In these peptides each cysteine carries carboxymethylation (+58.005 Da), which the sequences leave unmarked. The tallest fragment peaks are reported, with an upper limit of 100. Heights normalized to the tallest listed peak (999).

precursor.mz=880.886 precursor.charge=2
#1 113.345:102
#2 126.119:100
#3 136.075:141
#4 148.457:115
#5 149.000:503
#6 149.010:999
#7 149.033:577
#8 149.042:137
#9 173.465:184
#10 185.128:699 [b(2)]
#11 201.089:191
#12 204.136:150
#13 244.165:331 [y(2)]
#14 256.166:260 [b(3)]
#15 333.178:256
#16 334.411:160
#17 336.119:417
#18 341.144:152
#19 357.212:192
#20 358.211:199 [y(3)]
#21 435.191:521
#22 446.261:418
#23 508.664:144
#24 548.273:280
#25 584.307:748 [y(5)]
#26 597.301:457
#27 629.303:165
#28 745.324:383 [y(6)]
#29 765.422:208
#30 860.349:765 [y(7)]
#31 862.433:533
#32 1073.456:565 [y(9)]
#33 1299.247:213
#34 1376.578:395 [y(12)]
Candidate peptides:
#1 IAAESSENVDCPENPK | very strong
Mods: only the fixed ones; Cleavages seen: 9 of 15; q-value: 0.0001; From protein: Leucine-rich repeat flightless-interacting protein 1 (LRRFIP1, Q32MZ4); Measured neutral mass: 1759.757 Da

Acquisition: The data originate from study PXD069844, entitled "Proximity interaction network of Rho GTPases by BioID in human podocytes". The sample originates from Homo sapiens. The sample: material: immortalized podocytes, streptavidin pulldown; treatment: BioID bait Rac1; genotype: nucleotide-free mutant. Digest: trypsin. Data were collected on Orbitrap Fusion.